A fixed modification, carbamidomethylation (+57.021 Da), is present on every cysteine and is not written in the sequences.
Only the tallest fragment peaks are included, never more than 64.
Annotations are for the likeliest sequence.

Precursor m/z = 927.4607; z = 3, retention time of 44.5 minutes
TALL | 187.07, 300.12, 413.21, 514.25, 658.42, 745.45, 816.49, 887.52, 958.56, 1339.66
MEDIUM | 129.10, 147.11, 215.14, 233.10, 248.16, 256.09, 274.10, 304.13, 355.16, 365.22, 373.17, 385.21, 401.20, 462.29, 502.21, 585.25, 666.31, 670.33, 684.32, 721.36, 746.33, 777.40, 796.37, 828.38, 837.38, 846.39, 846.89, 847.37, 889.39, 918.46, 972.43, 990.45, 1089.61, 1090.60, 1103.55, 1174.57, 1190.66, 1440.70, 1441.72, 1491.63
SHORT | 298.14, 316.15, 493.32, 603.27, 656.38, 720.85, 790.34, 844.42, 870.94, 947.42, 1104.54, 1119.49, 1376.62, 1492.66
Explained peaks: 147.11 y1+ +K | 248.16 y2+ +T | 462.29 y4+ +TL | 658.42 y6+ +PV | 745.45 y7+ +S | 816.49 y8+ +A | 887.52 y9+ +A | 958.56 y10+ +A | 1089.61 y11+ +M | 1190.66 y12+ +T | 187.07 b2+ +N[+0.9840]A | 274.10 b3+ +S | 373.17 b4+ +V | 502.21 b5+ +E | 603.27 b6+ +T | 1376.62 b13+ | 1491.63 b14+ +D | 746.33 b14++ | 846.39 b16++ +VT | 947.42 b18++ +MA | 129.10 y1-H2O+ | 256.09 b3-H2O+ | 355.16 b4-H2O+ | 585.25 b6-H2O+ | 684.32 b7-H2O+ | 837.38 b16-H2O++ | 215.14 internal TL | 233.10 internal TM | 298.14 internal SVE-H2O | 304.13 internal TMA | 316.15 internal SVE | 385.21 internal SPVT | 846.89 b16++ isotope
First choice: N[+0.9840]ASVETVDNKTSEDVTMAAASPVTLTK, 0.99
Elemental formula: C115H194N30O47S; Bonds covered: 17 of 26; From protein: Uncharacterized protein C11orf24 (C11orf24, Q96F05); Location: 41-67; Protein's organism: Homo sapiens; Precursor neutral mass: 2779.360 Da; Order not shown by the fragments: N1-A2, V7-E13, P22-V23, T24-L25

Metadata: The analysed material came from Homo sapiens. The digestion used trypsin. Dissociation method: HCD.